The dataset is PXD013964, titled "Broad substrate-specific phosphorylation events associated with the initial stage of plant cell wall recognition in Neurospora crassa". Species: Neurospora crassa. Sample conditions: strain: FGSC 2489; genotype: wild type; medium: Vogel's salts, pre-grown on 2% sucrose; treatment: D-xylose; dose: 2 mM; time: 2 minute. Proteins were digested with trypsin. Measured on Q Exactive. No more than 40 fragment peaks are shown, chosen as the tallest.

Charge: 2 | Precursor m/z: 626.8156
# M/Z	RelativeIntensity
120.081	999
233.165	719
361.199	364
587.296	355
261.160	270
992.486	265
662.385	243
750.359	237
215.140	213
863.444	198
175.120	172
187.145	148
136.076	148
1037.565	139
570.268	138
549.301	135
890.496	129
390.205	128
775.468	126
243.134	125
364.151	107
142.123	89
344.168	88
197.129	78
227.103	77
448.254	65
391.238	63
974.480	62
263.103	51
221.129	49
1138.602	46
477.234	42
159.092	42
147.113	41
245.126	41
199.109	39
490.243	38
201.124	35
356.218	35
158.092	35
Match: FLELYPEWR 90%
Formula: C62H85N13O15; Intensity explained: 73%; Bond coverage: 7 of 8; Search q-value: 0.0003; Source protein: Trehalose-phosphatase (NCU05041, Q7RX47); Location: 503-511; Measured neutral mass: 1251.617 Da; Stretches of unproven order: F1-L2
Peak identities: 175.120 (y1) | 361.199 (y2) | 490.243 (y3) | 587.296 (y4) | 750.359 (y5) | 863.444 (y6) | 992.486 (y7) | 261.160 (b2) | 390.205 (b3) | 158.092 (y1-17) | 570.268 (y4-17) | 974.480 (y7-18) | 233.165 (a2) | 199.109 (internal PE-28) | 215.140 (internal LE-28) | 227.103 (internal PE) | 243.134 (internal LE) | 356.218 (internal LEL) | 120.081 (Imm-F) | 136.076 (Imm-Y) | 159.092 (Imm-W)